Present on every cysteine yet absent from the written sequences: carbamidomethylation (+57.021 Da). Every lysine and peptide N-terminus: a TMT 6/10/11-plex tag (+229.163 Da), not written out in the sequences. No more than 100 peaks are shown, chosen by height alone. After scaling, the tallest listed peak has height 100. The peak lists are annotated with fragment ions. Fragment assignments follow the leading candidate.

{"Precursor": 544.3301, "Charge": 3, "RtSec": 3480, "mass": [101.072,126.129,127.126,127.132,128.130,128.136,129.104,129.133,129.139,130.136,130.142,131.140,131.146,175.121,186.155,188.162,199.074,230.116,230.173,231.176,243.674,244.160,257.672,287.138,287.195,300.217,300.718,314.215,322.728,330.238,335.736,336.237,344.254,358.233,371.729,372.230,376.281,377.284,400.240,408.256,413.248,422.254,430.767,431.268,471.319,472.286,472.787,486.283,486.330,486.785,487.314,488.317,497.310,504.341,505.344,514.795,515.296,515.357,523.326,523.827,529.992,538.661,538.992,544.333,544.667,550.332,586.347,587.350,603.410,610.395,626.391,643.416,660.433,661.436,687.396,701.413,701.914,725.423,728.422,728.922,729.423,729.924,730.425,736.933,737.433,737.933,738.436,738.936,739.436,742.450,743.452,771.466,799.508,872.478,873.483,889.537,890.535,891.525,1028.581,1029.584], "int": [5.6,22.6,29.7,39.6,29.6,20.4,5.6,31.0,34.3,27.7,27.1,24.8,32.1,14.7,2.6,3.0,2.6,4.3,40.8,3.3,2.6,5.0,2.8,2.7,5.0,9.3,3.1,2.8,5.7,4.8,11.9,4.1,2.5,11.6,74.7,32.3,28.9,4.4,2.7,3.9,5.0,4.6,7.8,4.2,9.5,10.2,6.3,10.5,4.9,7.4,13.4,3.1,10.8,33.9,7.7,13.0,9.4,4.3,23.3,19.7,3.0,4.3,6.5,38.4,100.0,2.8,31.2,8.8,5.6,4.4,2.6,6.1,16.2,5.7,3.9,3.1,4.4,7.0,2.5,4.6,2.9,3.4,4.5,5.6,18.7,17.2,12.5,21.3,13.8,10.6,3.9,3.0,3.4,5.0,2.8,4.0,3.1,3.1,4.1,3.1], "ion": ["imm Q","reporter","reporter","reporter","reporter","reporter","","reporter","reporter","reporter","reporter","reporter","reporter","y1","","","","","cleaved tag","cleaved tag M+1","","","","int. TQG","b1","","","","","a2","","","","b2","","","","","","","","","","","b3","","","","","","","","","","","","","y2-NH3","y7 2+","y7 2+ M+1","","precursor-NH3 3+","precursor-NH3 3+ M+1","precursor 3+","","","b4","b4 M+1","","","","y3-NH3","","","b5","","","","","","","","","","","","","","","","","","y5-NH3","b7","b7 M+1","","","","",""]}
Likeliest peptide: GALDTQGVQKR
Estimated confidence: 99%
Formula: C64[13C]8H125N19[15N]2O21
Matched intensity: 46%
Backbone bonds with an ion: 7 of 10
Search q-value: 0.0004
Organism: Desulfitobacterium hafniense
Neutral mass: 1629.968 Da
Residues the ladder does not order: Q6-G7, V8-K10

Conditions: Sample: Desulfitobacterium hafniense DCB-2. Digestion was done with trypsin. Fragmentation: HCD; instrument: Orbitrap Fusion Lumos.